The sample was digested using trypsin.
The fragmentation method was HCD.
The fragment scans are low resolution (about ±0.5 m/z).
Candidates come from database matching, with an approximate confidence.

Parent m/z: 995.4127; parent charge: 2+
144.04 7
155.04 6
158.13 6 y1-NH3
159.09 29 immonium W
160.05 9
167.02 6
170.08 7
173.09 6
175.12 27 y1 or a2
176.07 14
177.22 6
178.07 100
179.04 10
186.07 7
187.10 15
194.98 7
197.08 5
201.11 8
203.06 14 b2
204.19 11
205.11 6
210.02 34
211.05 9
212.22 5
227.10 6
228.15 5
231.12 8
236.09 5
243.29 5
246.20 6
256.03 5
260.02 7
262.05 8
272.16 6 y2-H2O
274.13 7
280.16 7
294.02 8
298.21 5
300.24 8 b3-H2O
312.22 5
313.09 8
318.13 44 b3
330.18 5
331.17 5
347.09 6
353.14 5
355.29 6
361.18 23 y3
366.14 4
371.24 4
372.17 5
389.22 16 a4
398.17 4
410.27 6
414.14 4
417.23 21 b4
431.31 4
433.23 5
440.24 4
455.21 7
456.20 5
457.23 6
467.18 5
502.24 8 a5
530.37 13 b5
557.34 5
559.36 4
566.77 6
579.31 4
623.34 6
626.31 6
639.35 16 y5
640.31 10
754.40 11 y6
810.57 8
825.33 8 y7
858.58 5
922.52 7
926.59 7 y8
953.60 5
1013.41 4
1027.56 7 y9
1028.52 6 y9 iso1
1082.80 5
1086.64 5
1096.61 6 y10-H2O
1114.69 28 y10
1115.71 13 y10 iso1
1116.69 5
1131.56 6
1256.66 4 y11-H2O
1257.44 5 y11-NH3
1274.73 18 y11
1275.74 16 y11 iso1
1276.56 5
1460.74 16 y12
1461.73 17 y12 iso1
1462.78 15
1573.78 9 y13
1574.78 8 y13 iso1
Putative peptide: SDDVLWC(cam)STTADYDADR
Chance of being right: 99%
Molecular formula: C82H120N22O34S; Precursor error: +2.5 ppm; Explained intensity: 42%; Bonds covered: 12 of 16; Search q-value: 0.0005; Order taken from the database: S1-D2, Y13-D14, A15-R17